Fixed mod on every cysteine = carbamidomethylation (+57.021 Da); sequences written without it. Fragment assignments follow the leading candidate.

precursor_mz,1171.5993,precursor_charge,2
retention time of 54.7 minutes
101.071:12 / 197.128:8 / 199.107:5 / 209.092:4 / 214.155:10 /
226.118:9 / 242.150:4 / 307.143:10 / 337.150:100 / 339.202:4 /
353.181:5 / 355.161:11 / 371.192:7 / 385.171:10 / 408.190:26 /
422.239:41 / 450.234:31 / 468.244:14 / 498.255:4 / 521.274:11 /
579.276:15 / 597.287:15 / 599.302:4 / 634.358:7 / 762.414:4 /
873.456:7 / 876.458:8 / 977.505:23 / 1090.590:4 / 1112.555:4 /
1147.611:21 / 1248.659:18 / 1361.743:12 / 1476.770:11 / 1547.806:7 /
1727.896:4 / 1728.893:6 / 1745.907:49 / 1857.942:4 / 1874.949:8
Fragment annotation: 307.143 y2; 408.190 y3; 521.274 y4; 634.358 y5; 762.414 y6; 876.458 y7; 977.505 y8; 1090.590 y9; 1147.611 y10; 1248.659 y11; 1361.743 y12; 1476.770 y13; 1547.806 y14; 1745.907 y16; 873.456 y16^2; 1874.949 y17; 355.161 b3; 468.244 b4; 597.287 b5; 1727.896 y16-18; 1728.893 y16-17; 209.092 b2-18; 337.150 b3-18; 450.234 b4-18; 579.276 b5-18; 199.107 a2; 214.155 int(QI-28); 226.118 int(PQ); 242.150 int(QI); 339.202 int(PQI); 353.181 int(QIE-18); 371.192 int(QIE); 385.171 int(PTAD); 498.255 int(PTADL); 599.302 int(PTADLT); 101.071 Q immonium
Assignment: EPQIEPTADLTGITNQLITCK - 99%
Mods: only the fixed ones; Elemental formula: C100H168N26O36S; Precursor mass error: +0.2 ppm; Intensity explained: 90%; Backbone bonds with an ion: 16 of 20; From protein: Titin (TTN, Q8WZ42); Measured neutral mass: 2341.184 Da; Stretches of unproven order: E1-Q3, P6-T7, C20-K21

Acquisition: The biological material was derived from Homo sapiens. Proteolysis: trypsin. The measurements used Q Exactive as the mass spectrometer and HCD for fragmentation.